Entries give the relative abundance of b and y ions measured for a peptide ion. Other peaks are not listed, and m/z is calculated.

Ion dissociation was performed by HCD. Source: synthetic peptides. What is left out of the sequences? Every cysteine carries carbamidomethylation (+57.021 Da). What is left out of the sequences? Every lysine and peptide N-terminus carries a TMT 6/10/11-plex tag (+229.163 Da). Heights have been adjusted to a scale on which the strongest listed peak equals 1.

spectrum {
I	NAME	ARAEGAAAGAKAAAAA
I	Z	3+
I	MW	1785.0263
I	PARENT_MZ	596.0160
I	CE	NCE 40
mz           INTENSITY    label
======================================
161.092      0.575        y(2)
229.158      0.151        b(2)++
232.129      0.061        y(3)
264.676      0.061        b(3)++
301.207      0.121        b(1)
329.198      0.273        b(4)++
357.708      0.091        b(5)++
393.227      0.151        b(6)++
428.746      0.151        b(7)++
492.775      0.151        b(9)++
629.851      0.121        y(13)++
657.388      0.303        b(4)
665.370      0.151        y(14)++
706.922      0.606        b(11)++
714.410      0.061        b(5)
742.441      1.000        b(12)++
777.959      0.848        b(13)++
785.447      0.091        b(6)
813.478      0.333        b(14)++
848.997      0.061        b(15)++
856.484      0.061        b(7)
930.557      0.091        y(9)
984.542      0.121        b(9)
1001.594     0.273        y(10)
}

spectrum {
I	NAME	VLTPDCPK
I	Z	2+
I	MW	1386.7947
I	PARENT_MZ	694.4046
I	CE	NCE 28
mz           INTENSITY    label
======================================
329.239      0.840        b(1)
376.276      0.120        y(1)
423.223      0.070        y(5)++
442.323      0.590        b(2)
473.328      0.400        y(2)
473.747      0.030        y(6)++
543.370      0.980        b(3)
633.359      1.000        y(3)
748.386      0.060        y(4)
755.450      0.750        b(5)
845.439      0.910        y(5)
915.481      0.120        b(6)
946.487      0.300        y(6)
1059.571     0.330        y(7)
}

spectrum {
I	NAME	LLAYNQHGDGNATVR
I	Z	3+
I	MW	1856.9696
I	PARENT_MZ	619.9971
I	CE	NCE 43
mz           INTENSITY    label
======================================
175.119      0.350        y(1)
274.187      0.060        y(2)
343.254      0.470        b(1)
375.235      0.050        y(3)
446.272      0.060        y(4)
456.338      0.610        b(2)
463.726      0.110        y(9)++
527.375      1.000        b(3)
535.303      0.020        b(7)++
560.315      0.030        y(5)
617.337      0.570        y(6)
621.327      0.020        b(9)++
649.838      0.020        b(10)++
690.439      0.350        b(4)
706.860      0.040        b(11)++
732.363      0.120        y(7)
789.385      0.540        y(8)
804.482      0.250        b(5)
926.444      0.130        y(9)
932.540      0.090        b(6)
}

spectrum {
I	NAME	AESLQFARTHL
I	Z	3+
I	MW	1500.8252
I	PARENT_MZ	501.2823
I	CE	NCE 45
mz           INTENSITY    label
======================================
132.102      0.050        y(1)
269.161      0.160        y(2)
301.207      0.250        b(1)
370.208      0.060        y(3)
430.250      0.780        b(2)
517.282      1.000        b(3)
526.310      0.040        y(4)
566.819      0.050        b(8)++
597.347      0.120        y(5)
630.366      0.180        b(4)
744.415      0.160        y(6)
758.425      0.100        b(5)
872.474      0.060        y(7)
905.493      0.030        b(6)
976.530      0.030        b(7)
}

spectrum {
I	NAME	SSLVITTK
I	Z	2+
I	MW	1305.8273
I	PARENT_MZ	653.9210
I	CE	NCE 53
mz           INTENSITY    label
======================================
317.202      0.440        b(1)
346.231      0.020        y(4)++
376.276      0.120        y(1)
404.234      1.000        b(2)
477.323      0.090        y(2)
517.318      0.740        b(3)
578.371      0.120        y(3)
616.387      0.310        b(4)
691.455      0.030        y(4)
729.471      0.030        b(5)
790.524      0.010        y(5)
}

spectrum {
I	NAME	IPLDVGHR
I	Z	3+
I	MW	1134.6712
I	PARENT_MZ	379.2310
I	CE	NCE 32
mz           INTENSITY    label
======================================
156.593      0.040        y(2)++
175.119      0.170        y(1)
185.103      0.050        y(3)++
234.638      0.050        y(4)++
292.151      0.010        y(5)++
312.178      0.060        y(2)
343.254      1.000        b(1)
369.199      0.420        y(3)
440.307      0.030        b(2)
468.268      0.230        y(4)
553.391      0.100        b(3)
583.295      0.240        y(5)
668.418      0.290        b(4)
696.379      0.020        y(6)
}